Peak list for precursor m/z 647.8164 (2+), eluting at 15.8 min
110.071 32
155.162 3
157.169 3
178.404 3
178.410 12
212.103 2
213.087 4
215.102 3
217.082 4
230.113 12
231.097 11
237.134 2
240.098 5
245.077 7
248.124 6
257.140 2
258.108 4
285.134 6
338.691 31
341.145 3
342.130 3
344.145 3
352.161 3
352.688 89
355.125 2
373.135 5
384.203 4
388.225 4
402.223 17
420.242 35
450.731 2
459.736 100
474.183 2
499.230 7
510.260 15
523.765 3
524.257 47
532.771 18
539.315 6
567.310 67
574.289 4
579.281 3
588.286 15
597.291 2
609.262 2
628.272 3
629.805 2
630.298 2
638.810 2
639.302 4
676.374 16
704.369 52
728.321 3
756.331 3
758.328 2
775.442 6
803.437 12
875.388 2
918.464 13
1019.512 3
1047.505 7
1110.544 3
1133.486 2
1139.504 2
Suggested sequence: [+304.2071]-DFHVDEQT (confidence 99%)
Mods: a TMTpro tag on the N-terminus
Monoisotopic mass: 1293.6162 Da
Precursor error: +1.6 ppm
Explained intensity: 71%
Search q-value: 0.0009
Protein: Alpha-1-antiproteinase (SERPINA1, P34955)
Location: 229-236
Taxon: Bos taurus
Identified fragments: H immonium 110.07; internal VD 215.10; internal DE-CO 217.08; y2-H2O 230.11; y2-NH3 231.10; internal HV 237.13; internal EQ-H2O 240.10; internal DE 245.08; y2 248.12; internal FH-CO 257.14; internal EQ 258.11; internal FH 285.13; internal VDE 344.15; internal HVD 352.16; internal DEQ-H2O 355.13; internal DEQ 373.14; internal FHV 384.20; b4++ 402.22; b1 420.24; b5-H2O++ 450.73; b5++ 459.74; y4-H2O 474.18; internal FHVD 499.23; b6++ 524.26; a2 539.32; b2 567.31; b7-H2O++ 579.28; b7++ 588.29; p-H2O++ 638.81; p-NH3++ 639.30; a3 676.37; b3 704.37; y6 728.32; a4 775.44; b4 803.44; y7 875.39; b5 918.46; a6 1019.51; b6 1047.51

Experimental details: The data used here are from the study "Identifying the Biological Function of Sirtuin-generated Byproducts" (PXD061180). Taxon: Homo sapiens. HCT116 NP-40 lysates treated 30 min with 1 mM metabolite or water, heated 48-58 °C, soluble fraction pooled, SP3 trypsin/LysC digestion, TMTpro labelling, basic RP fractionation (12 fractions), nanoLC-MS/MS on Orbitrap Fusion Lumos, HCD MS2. Recorded for this sample: strain: HCT116; material: cell lysate; extract: soluble fraction after 48-58 °C heat gradient; multiplexed treatments: water control, O-acetyl-ADP-ribose, ADP-ribose, nicotinamide, NAD, AMP (1 mM each). The peptides result from digestion with trypsin. Instrument used: Orbitrap Fusion Lumos. Fragmentation used: HCD.